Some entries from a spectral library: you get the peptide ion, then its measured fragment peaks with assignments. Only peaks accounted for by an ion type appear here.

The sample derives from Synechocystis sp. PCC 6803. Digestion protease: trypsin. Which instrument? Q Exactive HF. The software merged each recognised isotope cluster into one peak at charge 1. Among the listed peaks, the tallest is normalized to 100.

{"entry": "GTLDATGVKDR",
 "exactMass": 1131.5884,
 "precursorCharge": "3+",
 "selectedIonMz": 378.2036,
 "m_z": [131.081, 141.066, 145.097, 159.076, 173.092, 175.119, 187.071, 187.144, 197.128, 201.123, 215.139, 229.118, 254.149, 287.668, 290.145, 300.154, 338.192, 364.705, 373.711, 401.214, 418.240, 487.766, 517.308, 574.330, 657.366, 675.377, 746.414, 861.441],
 "y": [79, 19, 3, 92, 4, 52, 20, 27, 4, 22, 5, 42, 10, 11, 15, 8, 9, 5, 33, 3, 40, 12, 10, 100, 3, 53, 38, 79],
 "assignment": ["a2", "b2-H2O", "internal-AT-CO", "b2", "internal-AT", "y1", "internal-DA", "internal-TL-CO", "internal-TL-H2O", "internal-LD-CO", "internal-TL", "internal-LD", "b3-H2O", "y5^2", "y2", "internal-LDA", "y6^2", "y7-H2O^2", "y7^2", "y3-NH3", "y3", "y9^2", "y4", "y5", "y6-H2O", "y6", "y7", "y8"]}
Assignment confidence: 0.99

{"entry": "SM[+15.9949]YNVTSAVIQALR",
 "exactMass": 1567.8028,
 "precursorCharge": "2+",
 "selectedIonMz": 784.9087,
 "m_z": [136.076, 171.076, 175.119, 235.074, 250.118, 278.113, 311.106, 334.139, 359.239, 377.182, 398.137, 425.147, 448.183, 484.187, 487.299, 495.154, 512.180, 524.218, 547.251, 583.254, 593.238, 594.223, 600.382, 611.249, 694.285, 699.451, 770.487, 857.519, 958.567, 1057.635, 1171.677, 1317.716, 1334.742],
 "y": [9, 4, 8, 44, 2, 8, 2, 2, 6, 3, 7, 2, 2, 2, 11, 5, 12, 1, 5, 5, 3, 3, 15, 13, 1, 11, 15, 35, 100, 20, 23, 1, 24],
 "assignment": ["imm(Y)", "b2-CH4SO", "y1", "b2", "internal-YN-CO", "internal-YN", "internal-M[+15.9949]Y", "b3-CH4SO", "y3", "internal-YNV", "b3", "internal-M[+15.9949]YN", "b4-CH4SO", "a4", "y4", "b4-NH3", "b4", "internal-M[+15.9949]YNV", "b5-CH4SO", "a5", "b5-H2O", "b5-NH3", "y5", "b5", "b6-H2O", "y6", "y7", "y8", "y9", "y10", "y11", "y12-NH3", "y12"]}
Assignment confidence: 0.99

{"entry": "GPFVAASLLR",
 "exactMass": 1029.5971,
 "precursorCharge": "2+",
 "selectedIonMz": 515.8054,
 "m_z": [120.081, 127.087, 155.081, 158.092, 175.119, 217.133, 219.149, 245.128, 247.144, 271.176, 274.154, 284.139, 288.203, 302.149, 344.196, 373.223, 401.217, 401.286, 444.260, 472.255, 488.318, 559.355, 612.382, 613.366, 630.392, 729.461, 876.529],
 "y": [27, 37, 58, 1, 12, 6, 8, 5, 2, 3, 12, 3, 2, 43, 2, 18, 4, 3, 3, 1, 11, 36, 1, 1, 100, 48, 32],
 "assignment": ["imm(F)", "a2", "b2", "y1-NH3", "y1", "internal-PF-CO", "internal-FV-CO", "internal-PF", "internal-FV", "y2-NH3", "a3", "b3-H2O", "y2", "b3", "internal-PFV", "a4", "b4", "y3", "a5", "b5", "y4", "y5", "y6-H2O", "y6-NH3", "y6", "y7", "y8"]}
Assignment confidence: 0.99